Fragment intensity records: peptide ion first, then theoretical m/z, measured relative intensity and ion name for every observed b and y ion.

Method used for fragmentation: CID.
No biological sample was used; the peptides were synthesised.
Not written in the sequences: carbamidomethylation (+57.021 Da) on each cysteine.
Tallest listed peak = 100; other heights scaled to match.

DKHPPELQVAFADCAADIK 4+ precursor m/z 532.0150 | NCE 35
235.450 2 b6^3
244.129 2 b2
259.153 2 y5^2
260.197 8 y2
273.145 1 b7^3
288.150 9 b5^2
315.831 4 b8^3
339.168 13 y6^2
348.854 4 b9^3
352.672 2 b6^2
372.533 27 b10^3
375.224 17 y3
396.681 18 y7^2
409.214 2 b7^2
421.556 25 b11^3
432.200 20 y8^2
445.235 42 b12^3
446.261 49 y4
473.243 7 b8^2
478.241 8 b4
483.577 24 b13^3
505.734 19 y9^2
517.298 40 y5
522.777 100 b9^2
536.921 2 b14^3
558.296 40 b10^2
560.600 25 b15^3
584.279 29 b16^3
590.787 7 y11^2
622.621 24 b17^3
627.977 66 y17^3
631.830 64 b11^2
654.816 11 y12^2
660.316 23 b18^3
667.349 41 b12^2
670.675 19 y18^3
677.329 24 y6
711.358 2 y13^2
724.862 28 b13^2
775.880 2 y14^2
792.356 18 y7
804.877 8 b14^2
817.420 2 b7
824.406 2 y15^2
840.396 13 b15^2
863.393 6 y8
872.932 1 y16^2
933.428 9 b17^2
1010.461 10 y9

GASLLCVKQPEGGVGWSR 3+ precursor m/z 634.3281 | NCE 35
216.098 1 b3
262.151 3 y2
329.182 5 b4
415.234 5 b8^2
424.206 9 y8^2
442.266 12 b5
448.230 6 y3
472.733 100 y9^2
479.263 14 b9^2
505.252 24 y4
527.789 5 b10^2
536.762 11 y10^2
592.311 28 b11^2
600.810 40 y11^2
602.297 17 b6
604.320 5 y5
620.821 8 b12^2
649.332 3 b13^2
650.344 21 y12^2
661.342 6 y6
698.866 18 b14^2
701.365 14 b7
718.363 24 y7
727.377 4 b15^2
730.359 66 y13^2
786.901 36 y14^2
820.417 3 b16^2
829.460 12 b8
843.443 8 y15^2
847.406 4 y8
863.933 2 b17^2
886.959 4 y16^2
944.458 27 y9
957.519 33 b9
1072.517 1 y10

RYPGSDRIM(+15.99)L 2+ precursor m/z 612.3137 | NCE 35
279.137 7 y2
320.172 20 b2
392.221 3 y3
417.224 40 b3
452.731 10 y8^2
473.249 10 b8^2
474.246 7 b4
534.263 7 y9^2
546.766 63 b9^2
548.323 70 y4
561.278 7 b5
676.305 100 b6
904.456 33 y8
1067.519 27 y9

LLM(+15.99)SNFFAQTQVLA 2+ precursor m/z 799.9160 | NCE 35
430.266 11 y4
531.314 44 y5
575.286 22 b5
659.372 44 y6
722.354 78 b6
730.409 100 y7
869.423 78 b7
877.478 56 y8
940.460 33 b8
1024.546 22 y9
1068.518 67 b9
1169.566 22 b10
1297.625 22 b11
1396.693 44 b12

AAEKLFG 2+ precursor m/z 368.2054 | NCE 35
143.081 26 b2
200.613 1 b4^2
223.108 9 y2
272.124 3 b3
297.168 4 y5^2
330.689 32 b6^2
332.687 10 y6^2
336.192 4 y3
400.219 3 b4
464.287 13 y4
513.303 18 b5
593.329 100 y5
660.372 15 b6
664.366 9 y6